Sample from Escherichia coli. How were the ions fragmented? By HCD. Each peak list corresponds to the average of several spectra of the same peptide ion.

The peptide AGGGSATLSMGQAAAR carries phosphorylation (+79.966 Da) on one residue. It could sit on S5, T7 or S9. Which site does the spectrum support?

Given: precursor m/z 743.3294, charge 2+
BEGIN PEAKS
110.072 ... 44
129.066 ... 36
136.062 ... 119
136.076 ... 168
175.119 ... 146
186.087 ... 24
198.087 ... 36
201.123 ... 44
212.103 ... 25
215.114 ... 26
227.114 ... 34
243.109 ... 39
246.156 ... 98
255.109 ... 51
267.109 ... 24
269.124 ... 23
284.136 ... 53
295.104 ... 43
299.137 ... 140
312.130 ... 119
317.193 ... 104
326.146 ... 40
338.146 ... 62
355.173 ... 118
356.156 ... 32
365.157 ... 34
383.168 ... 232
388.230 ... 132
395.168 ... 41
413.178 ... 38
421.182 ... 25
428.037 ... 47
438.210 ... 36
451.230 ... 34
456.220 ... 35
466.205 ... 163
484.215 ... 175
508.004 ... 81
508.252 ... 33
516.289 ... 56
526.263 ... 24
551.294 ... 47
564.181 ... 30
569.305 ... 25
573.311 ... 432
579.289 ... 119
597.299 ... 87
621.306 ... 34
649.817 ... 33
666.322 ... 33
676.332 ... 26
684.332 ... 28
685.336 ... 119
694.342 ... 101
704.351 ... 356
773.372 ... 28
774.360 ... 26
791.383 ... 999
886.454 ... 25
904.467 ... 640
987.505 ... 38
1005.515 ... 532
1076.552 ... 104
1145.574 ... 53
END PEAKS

It sits on S5: AGGGS(ph)ATLSMGQAAAR. y_10 at 1005.515 and y_11 at 1076.552: consistent with S5, not with T7. Putting the modification on S5 matches y_8 at 791.383, y_9 at 904.467 and y_10 at 1005.515; putting it on S9 does not.

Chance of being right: 99%
Fragment matches: y_1 (175.119); y_2 (246.156); y_3 (317.193); y_4 (388.230); y_5 (516.289); y_6 (573.311); y_7 (704.351); y_8 (791.383); y_9 (904.467); y_10 (1005.515); y_11 (1076.552); b_2 (129.066); b_3 (186.087); b_4 (243.109); y_8-H2O (773.372); y_8-NH3 (774.360); y_9-H2O (886.454); y_10-H2O (987.505); y_12-H3PO4 (1145.574); b_5-H3PO4 (312.130); b_6-H3PO4 (383.168); b_7-H3PO4 (484.215); b_7-H2O (564.181); b_8-H3PO4 (597.299); b_9-H3PO4 (684.332); a_4 (215.114); precursor-H3PO4^2 (694.342); internal-LS (201.123)